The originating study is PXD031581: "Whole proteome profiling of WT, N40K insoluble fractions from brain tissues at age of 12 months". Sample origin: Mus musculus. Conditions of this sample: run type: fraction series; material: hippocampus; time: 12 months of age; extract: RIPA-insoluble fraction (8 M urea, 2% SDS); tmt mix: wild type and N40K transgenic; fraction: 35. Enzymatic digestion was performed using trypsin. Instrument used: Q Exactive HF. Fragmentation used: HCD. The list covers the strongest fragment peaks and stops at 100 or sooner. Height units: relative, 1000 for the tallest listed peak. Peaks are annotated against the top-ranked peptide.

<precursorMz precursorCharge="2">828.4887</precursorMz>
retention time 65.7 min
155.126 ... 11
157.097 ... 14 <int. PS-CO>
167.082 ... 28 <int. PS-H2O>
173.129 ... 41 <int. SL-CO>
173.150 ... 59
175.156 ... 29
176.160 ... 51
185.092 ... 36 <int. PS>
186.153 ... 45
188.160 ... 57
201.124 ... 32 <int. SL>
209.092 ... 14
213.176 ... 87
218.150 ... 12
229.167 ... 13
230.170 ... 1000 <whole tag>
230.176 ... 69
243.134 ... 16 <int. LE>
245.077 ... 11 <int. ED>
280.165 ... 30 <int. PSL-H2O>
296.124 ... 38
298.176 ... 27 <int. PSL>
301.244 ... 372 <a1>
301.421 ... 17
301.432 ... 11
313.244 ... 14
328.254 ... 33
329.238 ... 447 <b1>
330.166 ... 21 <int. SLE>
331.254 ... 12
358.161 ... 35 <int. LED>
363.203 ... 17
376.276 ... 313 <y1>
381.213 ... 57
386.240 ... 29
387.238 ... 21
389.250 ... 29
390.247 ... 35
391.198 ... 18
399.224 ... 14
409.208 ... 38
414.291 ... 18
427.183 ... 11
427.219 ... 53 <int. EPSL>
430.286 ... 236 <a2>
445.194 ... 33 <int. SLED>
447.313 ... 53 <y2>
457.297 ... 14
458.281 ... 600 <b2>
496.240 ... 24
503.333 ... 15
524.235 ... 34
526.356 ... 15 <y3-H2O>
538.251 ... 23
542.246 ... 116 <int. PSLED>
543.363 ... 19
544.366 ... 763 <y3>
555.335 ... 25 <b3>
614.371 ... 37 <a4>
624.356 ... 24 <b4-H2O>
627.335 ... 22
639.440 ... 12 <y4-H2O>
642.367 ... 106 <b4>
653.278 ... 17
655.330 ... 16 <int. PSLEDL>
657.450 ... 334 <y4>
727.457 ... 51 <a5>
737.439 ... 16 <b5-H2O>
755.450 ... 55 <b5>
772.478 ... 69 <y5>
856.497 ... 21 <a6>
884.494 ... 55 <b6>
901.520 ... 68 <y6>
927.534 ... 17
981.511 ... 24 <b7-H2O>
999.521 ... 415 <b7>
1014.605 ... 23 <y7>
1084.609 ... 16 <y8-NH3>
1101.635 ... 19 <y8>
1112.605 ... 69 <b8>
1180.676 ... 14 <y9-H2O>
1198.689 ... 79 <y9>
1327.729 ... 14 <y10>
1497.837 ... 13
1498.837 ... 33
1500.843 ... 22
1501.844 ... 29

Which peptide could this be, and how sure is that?
[+229.1629]-VEPSLEDLPAK[+229.1629]
Confidence in the match: 0.99

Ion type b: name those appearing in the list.
b1, b2, b3, b4, b5, b6, b7 and b8.